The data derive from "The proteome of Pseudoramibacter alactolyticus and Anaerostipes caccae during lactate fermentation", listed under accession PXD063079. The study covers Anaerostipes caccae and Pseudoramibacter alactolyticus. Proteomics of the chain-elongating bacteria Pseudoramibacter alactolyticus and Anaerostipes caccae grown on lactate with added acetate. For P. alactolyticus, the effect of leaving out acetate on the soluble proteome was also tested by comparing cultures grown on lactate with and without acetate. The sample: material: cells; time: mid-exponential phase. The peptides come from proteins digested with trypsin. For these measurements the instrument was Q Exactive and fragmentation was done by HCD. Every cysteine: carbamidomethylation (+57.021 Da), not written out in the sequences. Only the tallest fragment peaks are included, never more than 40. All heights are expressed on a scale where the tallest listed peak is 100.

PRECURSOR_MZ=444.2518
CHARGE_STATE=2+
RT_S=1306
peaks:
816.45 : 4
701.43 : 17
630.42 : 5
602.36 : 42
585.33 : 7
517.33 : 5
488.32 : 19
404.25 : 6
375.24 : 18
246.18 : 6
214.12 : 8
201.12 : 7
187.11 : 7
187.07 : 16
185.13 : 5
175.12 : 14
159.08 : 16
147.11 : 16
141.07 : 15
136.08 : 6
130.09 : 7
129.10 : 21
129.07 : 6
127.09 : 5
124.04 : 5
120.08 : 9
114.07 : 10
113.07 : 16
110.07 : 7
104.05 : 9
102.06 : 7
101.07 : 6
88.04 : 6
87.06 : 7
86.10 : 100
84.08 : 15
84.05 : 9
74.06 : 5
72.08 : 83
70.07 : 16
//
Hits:
1) ADVNLSIR: confident, 99%
Calculated monoisotopic mass: 886.4872 Da; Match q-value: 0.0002; Source protein: Aspartyl/glutamyl-tRNA(Asn/Gln) amidotransferase subunit B (gatB, B0MG88); Species: Anaerostipes caccae; Observed mass: 886.489 Da; Residues whose order the peaks leave open: A1-D2, S6-I7
Interpreted peaks: 175.12 y1 | 375.24 y3 | 488.32 y4 | 602.36 y5 | 701.43 y6 | 187.07 b2 | 585.33 y5-NH3 | 159.08 a2 | 201.12 internal-LS | 214.12 internal-VN | 72.08 V immonium | 86.10 L/I immonium | 87.06 N immonium | 88.04 D immonium